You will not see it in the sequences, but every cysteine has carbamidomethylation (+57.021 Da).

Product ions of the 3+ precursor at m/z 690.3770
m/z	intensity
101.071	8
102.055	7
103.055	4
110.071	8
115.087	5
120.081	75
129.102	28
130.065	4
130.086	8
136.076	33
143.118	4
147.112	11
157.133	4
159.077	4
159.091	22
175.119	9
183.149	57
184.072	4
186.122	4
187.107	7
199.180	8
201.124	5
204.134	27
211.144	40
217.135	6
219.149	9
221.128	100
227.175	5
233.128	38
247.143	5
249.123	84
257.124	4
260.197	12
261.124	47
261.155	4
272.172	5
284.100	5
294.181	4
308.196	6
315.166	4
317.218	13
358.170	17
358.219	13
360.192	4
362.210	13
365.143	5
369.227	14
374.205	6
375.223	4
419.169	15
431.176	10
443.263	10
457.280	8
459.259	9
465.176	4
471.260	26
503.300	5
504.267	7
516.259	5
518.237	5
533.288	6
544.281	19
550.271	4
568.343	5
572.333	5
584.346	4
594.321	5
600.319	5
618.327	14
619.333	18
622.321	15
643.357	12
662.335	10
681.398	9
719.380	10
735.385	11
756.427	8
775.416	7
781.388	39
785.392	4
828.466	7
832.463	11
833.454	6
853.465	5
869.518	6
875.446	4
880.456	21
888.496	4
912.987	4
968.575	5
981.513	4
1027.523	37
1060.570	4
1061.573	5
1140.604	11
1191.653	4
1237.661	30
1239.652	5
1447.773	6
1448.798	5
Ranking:
* TFIPYPLPLFVYS[Formyl]WIGK 0.90
Modified residues: formylation on S13
Chemical formula: C107H149N19O23
Error: +0.9 ppm
Matched intensity: 69%
Cleavages seen: 15 of 16
Taxon: Mus musculus
Measured neutral mass: 2068.109 Da
Stretches of unproven order: T1-F2
Identified fragments: 147.112 [y1] | 204.134 [y2] | 317.218 [y3] | 503.300 [y4] | 618.327 [y5] | 781.388 [y6] | 880.456 [y7] | 1027.523 [y8] | 1140.604 [y9] | 1237.661 [y10] | 619.333 [y10++] | 249.123 [b2] | 362.210 [b3] | 459.259 [b4] | 622.321 [b5] | 719.380 [b6] | 832.463 [b7] | 129.102 [y1-H2O] | 130.086 [y1-NH3] | 186.122 [y2-H2O] | 187.107 [y2-NH3] | 600.319 [y5-H2O] | 221.128 [a2] | 183.149 [internal-IP-CO] | 211.144 [internal-IP] | 219.149 [internal-FV-CO] | 233.128 [internal-PY-CO] | 247.143 [internal-FV] | 261.124 [internal-PY] | 308.196 [internal-PLP] | 374.205 [internal-IPY] | 457.280 [internal-PLFV] | 465.176 [internal-YS[Formyl]W] | 471.260 [internal-IPYP] | 681.398 [internal-PYPLPL] | 120.081 [imm. F] | 136.076 [imm. Y] | 159.091 [imm. W]

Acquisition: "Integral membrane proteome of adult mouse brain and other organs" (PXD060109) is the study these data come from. The sample originates from Mus musculus. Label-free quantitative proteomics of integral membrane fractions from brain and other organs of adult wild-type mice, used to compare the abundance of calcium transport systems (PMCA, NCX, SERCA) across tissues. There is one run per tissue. Sample conditions: genotype: wild type; material: heart; extract: integral membrane fraction (carbonate-extracted); time: adult. Proteins were subjected to digestion with trypsin.